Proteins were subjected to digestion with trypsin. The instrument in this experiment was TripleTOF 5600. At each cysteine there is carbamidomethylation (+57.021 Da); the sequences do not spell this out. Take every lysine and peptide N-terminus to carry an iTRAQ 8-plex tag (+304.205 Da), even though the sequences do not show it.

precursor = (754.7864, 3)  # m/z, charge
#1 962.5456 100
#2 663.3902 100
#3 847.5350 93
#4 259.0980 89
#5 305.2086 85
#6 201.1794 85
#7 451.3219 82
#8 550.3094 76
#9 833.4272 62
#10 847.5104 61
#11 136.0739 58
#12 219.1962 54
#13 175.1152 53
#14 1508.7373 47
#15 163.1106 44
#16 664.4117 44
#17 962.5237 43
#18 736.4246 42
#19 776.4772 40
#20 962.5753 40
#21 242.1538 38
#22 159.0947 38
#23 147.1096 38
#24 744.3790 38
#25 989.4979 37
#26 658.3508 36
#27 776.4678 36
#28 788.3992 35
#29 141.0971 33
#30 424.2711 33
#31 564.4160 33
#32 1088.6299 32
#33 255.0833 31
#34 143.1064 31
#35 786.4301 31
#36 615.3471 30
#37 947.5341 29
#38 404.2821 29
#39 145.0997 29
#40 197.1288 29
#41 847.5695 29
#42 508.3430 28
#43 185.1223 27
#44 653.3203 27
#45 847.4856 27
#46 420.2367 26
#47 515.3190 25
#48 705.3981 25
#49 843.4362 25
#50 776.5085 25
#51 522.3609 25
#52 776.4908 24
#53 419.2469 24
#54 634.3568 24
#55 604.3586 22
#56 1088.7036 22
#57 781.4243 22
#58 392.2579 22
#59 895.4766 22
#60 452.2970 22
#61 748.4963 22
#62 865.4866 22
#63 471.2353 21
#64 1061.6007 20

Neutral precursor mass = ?
It comes to 2261.337 Da, via (m/z − 1.00728) × 3.

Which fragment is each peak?
y1 +K (451.32); y5 (865.49); y6 +P (962.55); y7 +V (1061.60); b3 +STG (550.31); b4 +I (663.39); b5 +I (776.48); b6 +A (847.51); y5-H2O (847.49); tag ion (305.21)

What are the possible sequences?
STGIIAIQLVPGDELK (0.99)

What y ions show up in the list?
y1, y5, y6 and y7.